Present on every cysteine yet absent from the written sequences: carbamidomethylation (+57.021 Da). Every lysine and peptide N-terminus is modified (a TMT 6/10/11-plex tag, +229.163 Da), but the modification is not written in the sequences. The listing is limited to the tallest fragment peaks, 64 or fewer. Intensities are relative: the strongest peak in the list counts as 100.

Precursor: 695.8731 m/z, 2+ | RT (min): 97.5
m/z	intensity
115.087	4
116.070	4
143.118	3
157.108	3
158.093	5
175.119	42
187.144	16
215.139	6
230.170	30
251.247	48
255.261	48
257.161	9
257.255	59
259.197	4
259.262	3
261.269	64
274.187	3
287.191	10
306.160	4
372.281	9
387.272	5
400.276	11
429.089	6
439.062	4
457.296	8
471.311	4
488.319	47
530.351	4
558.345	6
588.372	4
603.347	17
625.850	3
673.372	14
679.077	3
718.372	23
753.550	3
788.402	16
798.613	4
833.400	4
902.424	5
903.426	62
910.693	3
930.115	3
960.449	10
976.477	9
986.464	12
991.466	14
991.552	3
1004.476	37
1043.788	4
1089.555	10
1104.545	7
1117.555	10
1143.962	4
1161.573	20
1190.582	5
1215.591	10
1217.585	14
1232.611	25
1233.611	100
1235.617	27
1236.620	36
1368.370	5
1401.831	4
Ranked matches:
- GLGTDDDTLVR (confidence 0.99)
Modified residues: only the fixed ones | Molecular formula: C55[13C]4H100N15[15N]O22 | Monoisotopic mass: 1389.7303 Da | Mass error: +1.0 ppm | Intensity explained: 43% | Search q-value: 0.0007 | From protein: Annexin (MGAL_10B048093, A0A8B6F861) | Organism: Mytilus galloprovincialis | Observed mass: 1389.732 Da
Explained peaks:
115.087	4	?
116.070	4	?
143.118	3	?
157.108	3	y1-H2O
158.093	5	y1-NH3
175.119	42	y1
187.144	16	?
215.139	6	?
230.170	30	cleaved tag
251.247	48	?
255.261	48	?
257.161	9	y2-NH3
257.255	59	?
259.197	4	a1
259.262	3	?
261.269	64	?
274.187	3	y2
287.191	10	b1
306.160	4	?
372.281	9	a2
387.272	5	y3
400.276	11	b2
429.089	6	?
439.062	4	?
457.296	8	b3
471.311	4	?
488.319	47	y4
530.351	4	a4
558.345	6	b4
588.372	4	?
603.347	17	y5
625.850	3	?
673.372	14	b5
679.077	3	?
718.372	23	y6
753.550	3	?
788.402	16	b6
798.613	4	?
833.400	4	y7
902.424	5	?
903.426	62	b7
910.693	3	?
930.115	3	?
960.449	10	?
976.477	9	a8
986.464	12	b8-H2O
991.466	14	y9
991.552	3	?
1004.476	37	b8
1043.788	4	?
1089.555	10	a9
1104.545	7	y10
1117.555	10	b9
1143.962	4	?
1161.573	20	?
1190.582	5	?
1215.591	10	?
1217.585	14	?
1232.611	25	?
1233.611	100	?
1235.617	27	?
1236.620	36	?
1368.370	5	?
1401.831	4	?

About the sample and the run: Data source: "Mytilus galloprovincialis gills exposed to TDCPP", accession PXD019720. organism=Mytilus galloprovincialis. Sample conditions: run type: fraction series; material: gills; mixed conditions: control, solvent control (acetone) and TDCPP 10 µg/L at 7 and 28 days; extract: high pH reversed-phase peptide fraction; fraction: fraction 1. Protein cleavage by trypsin. Spectra were acquired on LTQ Orbitrap Elite.